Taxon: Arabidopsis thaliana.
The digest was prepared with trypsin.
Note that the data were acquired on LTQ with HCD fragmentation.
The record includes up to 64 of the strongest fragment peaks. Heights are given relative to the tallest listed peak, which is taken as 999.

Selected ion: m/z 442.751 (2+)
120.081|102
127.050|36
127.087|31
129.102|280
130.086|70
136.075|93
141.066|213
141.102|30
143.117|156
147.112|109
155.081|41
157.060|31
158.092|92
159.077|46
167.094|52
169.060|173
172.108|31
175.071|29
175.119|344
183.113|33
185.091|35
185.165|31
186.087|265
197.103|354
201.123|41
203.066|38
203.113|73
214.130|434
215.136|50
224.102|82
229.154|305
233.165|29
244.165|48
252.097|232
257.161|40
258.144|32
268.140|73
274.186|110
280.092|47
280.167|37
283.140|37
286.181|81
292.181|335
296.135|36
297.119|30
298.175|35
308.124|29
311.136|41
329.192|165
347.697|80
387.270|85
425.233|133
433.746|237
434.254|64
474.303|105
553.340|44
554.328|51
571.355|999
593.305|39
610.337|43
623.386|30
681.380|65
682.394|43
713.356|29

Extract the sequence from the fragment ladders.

Charge 2+ and m/z 442.751 put the neutral mass of the precursor at 883.487 Da.

We read the y series from the C-terminus, starting from water plus a proton (19.018):
y1 175.119: +156.101 = R
y2 274.186: +99.067 = V
y3 387.270: +113.084 = L/I
y4 474.303: +87.033 = S
y5 571.355: +97.052 = P
From the final y ion to the whole peptide (MH+): 313.14 = an unresolved gap

That gives (313.14 Da)PSLVR; these steps do not settle the rest. Each L may be isoleucine.

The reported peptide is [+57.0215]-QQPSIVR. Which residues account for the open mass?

313.14 = [+57.0215]-QQ (calculated 313.139)
The whole peptide comes to 883.488 Da, against 883.487 measured.

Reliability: fairly high
Peak identities: 571.36: y5+ | 175.12: y1+ | 186.09: b1+ | 433.75: precursor-H2O++ | 274.19: y2+ | 474.30: y4+ | 158.09: a1+ | 387.27: y3+ | 286.18: y5++ | 554.33: y5-NH3+ | 553.34: y5-H2O+ | 257.16: y2-NH3+ | 593.31: b5-H2O+ | 280.17: internal PSI-H2O | 296.14: b2-H2O+ | 298.18: internal PSI | 297.12: b2-NH3+